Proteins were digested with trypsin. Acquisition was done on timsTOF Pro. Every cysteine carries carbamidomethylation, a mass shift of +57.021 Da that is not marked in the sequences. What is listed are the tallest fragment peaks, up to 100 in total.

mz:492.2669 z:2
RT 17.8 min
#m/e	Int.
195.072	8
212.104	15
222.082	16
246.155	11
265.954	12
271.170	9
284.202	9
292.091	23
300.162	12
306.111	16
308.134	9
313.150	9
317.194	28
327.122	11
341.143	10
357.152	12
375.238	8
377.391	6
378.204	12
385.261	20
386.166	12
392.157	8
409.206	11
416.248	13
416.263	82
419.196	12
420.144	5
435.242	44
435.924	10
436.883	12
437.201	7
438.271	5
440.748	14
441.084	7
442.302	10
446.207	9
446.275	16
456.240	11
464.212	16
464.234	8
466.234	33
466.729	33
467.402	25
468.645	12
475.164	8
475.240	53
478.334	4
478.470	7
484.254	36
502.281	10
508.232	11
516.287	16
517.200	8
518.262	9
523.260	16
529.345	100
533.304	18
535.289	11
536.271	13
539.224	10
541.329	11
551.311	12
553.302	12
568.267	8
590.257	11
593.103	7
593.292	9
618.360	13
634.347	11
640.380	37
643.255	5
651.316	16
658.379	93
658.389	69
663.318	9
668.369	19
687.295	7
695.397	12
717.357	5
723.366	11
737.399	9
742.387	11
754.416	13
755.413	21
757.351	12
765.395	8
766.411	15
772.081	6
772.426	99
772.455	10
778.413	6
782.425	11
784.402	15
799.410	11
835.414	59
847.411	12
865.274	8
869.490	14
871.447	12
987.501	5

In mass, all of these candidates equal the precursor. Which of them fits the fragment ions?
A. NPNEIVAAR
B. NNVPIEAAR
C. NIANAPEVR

A
Ion matches (b and y): 10 for A, 4 for B and 3 for C.

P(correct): 0.99
Matched peaks: b2 212.104; y2 246.155; y3-17 300.162; b3-18 308.134; y3 317.194; y7-17^2 378.204; y4 416.263; y8^2 435.242; y5 529.345; int. PNEIV 553.302; b5 568.267; y6-18 640.380; y6 658.389; y7-18 754.416; y7-17 755.413; y7 772.426; y8 869.490